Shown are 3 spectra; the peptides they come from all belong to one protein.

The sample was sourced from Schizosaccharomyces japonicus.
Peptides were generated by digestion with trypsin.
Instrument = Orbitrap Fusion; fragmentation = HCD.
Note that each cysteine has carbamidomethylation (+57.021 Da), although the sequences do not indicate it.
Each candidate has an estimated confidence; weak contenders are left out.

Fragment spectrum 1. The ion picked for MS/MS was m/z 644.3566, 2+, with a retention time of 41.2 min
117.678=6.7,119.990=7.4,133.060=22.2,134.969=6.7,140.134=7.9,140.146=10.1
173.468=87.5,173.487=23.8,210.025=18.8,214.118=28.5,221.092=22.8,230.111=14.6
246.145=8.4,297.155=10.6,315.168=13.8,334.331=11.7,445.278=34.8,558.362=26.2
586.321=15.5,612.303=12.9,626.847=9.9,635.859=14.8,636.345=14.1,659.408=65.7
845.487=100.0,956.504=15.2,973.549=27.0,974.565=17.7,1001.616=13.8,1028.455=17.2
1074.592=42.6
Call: VNTQWTIGQLK - high
Matched peaks: 845.487 = y7, 659.408 = y6, 1074.592 = y9, 445.278 = y4, 214.118 = b2, 973.549 = y8, 558.362 = y5, 230.111 = internal-TQ, 315.168 = b3, 297.155 = b3-H2O

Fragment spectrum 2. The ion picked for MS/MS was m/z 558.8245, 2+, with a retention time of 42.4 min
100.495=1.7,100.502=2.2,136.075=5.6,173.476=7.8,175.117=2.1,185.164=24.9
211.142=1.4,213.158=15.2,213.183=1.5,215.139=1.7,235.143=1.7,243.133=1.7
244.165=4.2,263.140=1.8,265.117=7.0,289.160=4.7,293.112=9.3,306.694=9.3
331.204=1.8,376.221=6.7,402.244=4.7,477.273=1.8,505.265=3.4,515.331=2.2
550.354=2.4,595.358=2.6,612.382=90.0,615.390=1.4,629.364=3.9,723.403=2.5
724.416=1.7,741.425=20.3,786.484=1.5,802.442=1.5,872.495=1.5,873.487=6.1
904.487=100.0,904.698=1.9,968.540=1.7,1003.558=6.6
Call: LVYEPLLGGR - high
Matched peaks: 904.487 = y8, 612.382 = y6, 185.164 = a2, 741.425 = y7, 213.158 = b2, 306.694 = y6++, 293.112 = internal-YE, 265.117 = internal-YE-CO, 376.221 = b3, 1003.558 = y9, 136.075 = immonium Y, 402.244 = y4, 289.160 = y3, 505.265 = b4, 595.358 = y6-NH3, 723.403 = y7-H2O, 515.331 = y5, 175.117 = y1, 263.140 = internal-VY, 477.273 = a4, 235.143 = internal-VY-CO, 211.142 = internal-PL

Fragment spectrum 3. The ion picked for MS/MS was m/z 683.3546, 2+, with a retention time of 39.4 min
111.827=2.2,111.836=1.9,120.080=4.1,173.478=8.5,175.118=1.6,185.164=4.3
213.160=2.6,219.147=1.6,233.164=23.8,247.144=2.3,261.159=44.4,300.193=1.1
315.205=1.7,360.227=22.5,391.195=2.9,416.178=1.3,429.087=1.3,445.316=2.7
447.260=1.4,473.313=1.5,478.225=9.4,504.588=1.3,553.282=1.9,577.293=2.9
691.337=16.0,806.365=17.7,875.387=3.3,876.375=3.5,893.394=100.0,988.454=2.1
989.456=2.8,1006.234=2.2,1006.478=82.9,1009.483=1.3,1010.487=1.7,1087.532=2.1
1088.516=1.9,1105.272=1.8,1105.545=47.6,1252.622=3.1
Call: LFVISDNVSSER - high
Matched peaks: 893.394 = y8, 1006.478 = y9, 1105.545 = y10, 261.159 = b2, 233.164 = a2, 360.227 = b3, 806.365 = y7, 691.337 = y6, 478.225 = y4, 185.164 = internal-VI-CO, 120.080 = immonium F, 876.375 = y8-NH3, 875.387 = y8-H2O, 1252.622 = y11, 577.293 = y5, 391.195 = y3, 989.456 = y9-NH3, 445.316 = a4, 213.160 = internal-VI, 247.144 = internal-FV, 1087.532 = y10-H2O, 553.282 = y10++, 1088.516 = y10-NH3, 175.118 = y1, 219.147 = internal-FV-CO, 473.313 = b4, 447.260 = internal-FVIS, 416.178 = internal-SDNV, 300.193 = internal-VIS

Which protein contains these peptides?
Tubulin specific chaperone cofactor B (alp11, B6JZK0).

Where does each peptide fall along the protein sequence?
LFVISDNVSSER (6-17), VNTQWTIGQLK (19-29), LVYEPLLGGR (45-54).

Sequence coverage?
The peptides cover 33 of the 235 residues, i.e. 14%.